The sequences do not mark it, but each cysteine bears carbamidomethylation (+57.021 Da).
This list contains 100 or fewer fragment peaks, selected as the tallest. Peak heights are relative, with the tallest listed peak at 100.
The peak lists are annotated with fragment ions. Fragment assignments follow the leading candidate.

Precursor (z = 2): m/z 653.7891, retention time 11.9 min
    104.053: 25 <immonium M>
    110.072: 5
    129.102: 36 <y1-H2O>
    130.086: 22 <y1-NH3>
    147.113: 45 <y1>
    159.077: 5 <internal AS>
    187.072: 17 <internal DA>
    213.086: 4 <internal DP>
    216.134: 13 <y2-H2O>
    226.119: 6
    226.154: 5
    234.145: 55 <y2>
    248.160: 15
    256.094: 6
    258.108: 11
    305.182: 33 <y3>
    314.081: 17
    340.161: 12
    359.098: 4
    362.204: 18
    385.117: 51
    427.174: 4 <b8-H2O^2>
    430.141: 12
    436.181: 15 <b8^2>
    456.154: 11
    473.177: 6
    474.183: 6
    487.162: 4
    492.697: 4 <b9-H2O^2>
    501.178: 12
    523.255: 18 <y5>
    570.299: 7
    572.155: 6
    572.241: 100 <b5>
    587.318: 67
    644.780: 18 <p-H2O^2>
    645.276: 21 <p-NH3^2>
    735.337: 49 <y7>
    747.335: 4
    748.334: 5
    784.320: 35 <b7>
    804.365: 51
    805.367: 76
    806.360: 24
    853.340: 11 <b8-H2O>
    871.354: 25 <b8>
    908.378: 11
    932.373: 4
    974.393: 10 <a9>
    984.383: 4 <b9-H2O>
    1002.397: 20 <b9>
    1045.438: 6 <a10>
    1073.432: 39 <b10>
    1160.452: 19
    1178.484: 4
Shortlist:
1. RDANDPDSMASK, probability 0.99
Modified residues: none
Chemical formula: C50H83N17O22S
Mass error: +1.3 ppm
Share of listed intensity explained: 57%
Bonds covered: 6 of 11
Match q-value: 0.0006
Observed mass: 1305.564 Da

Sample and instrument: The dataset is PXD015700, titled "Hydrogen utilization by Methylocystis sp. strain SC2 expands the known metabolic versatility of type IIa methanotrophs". Taxon: Methylocystis hydrogenophila. Sample conditions: strain: SC2; material: cells. The protease used was trypsin. MS instrument: Q Exactive.